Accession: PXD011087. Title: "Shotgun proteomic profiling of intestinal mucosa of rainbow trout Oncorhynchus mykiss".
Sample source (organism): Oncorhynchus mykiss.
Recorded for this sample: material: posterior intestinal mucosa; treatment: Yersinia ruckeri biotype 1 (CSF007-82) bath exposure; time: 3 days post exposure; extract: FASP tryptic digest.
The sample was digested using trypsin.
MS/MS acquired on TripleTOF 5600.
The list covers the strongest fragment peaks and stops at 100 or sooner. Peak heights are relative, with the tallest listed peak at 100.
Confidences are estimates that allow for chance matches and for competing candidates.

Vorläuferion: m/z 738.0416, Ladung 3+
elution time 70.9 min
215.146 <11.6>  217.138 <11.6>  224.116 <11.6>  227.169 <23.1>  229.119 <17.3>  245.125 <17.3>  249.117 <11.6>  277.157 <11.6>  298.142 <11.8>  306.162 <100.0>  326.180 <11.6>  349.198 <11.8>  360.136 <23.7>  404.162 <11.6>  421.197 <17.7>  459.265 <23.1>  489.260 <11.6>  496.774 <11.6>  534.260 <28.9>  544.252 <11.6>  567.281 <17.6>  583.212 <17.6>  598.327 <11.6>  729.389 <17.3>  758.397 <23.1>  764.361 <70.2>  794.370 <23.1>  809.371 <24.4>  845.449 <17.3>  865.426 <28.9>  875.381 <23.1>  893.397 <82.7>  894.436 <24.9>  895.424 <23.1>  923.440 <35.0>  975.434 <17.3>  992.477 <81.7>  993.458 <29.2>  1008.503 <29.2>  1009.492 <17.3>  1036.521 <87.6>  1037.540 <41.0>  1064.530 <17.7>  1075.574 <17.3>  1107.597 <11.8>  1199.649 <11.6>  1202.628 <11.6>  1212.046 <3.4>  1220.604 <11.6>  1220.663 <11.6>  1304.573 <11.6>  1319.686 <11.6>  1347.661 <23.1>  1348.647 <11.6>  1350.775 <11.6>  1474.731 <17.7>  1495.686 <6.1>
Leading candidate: IIEVSHWGNIAVEETIDMR - 0.90
Intensity explained: 46% | Backbone bonds with an ion: 8 of 18 | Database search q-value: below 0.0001
Annotated peaks:
y2	306.16
b9	1036.52
y7	893.40
y8	992.48
y6	764.36
y17^2+	993.46
y4	534.26
y7-18	875.38
y12	1347.66
internal EV	229.12
y8-17	975.43
y3-17	404.16
b11-18	1202.63
b11	1220.66
b12	1319.69